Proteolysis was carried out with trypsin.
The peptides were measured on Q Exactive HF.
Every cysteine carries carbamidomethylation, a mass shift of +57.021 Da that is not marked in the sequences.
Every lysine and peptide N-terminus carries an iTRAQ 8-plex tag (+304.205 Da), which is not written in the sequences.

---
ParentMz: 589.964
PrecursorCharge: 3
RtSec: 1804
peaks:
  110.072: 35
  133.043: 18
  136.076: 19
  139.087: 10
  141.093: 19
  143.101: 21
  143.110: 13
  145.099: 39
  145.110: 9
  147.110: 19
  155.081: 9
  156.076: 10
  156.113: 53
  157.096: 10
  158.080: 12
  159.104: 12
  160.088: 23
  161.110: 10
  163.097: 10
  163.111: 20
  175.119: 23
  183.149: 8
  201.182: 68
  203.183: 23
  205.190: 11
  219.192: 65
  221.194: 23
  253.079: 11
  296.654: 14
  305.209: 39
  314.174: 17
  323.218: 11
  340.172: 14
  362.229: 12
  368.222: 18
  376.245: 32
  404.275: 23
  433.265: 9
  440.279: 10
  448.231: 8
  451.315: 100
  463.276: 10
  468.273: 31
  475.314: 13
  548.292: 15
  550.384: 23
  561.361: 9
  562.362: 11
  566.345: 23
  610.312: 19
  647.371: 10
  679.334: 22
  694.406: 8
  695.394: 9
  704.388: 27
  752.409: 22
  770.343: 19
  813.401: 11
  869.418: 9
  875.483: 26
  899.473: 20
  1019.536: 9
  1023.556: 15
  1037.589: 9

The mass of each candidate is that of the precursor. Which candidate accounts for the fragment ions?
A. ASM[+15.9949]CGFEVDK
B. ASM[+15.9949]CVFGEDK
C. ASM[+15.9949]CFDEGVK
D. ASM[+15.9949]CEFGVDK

Chosen: B (ASM[+15.9949]CVFGEDK). Match counts for b and y ions: 6 for A, 10 for B, 6 for C and 6 for D.

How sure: near certain, 99%
What each peak is: y1 at 451.32, y2 at 566.35, y3 at 695.39, y4 at 752.41, y5 at 899.47, b1 at 376.25, b2 at 463.28, b3 at 610.31, b4 at 770.34, b5 at 869.42, imm C(cam) at 133.04, intact tag at 305.21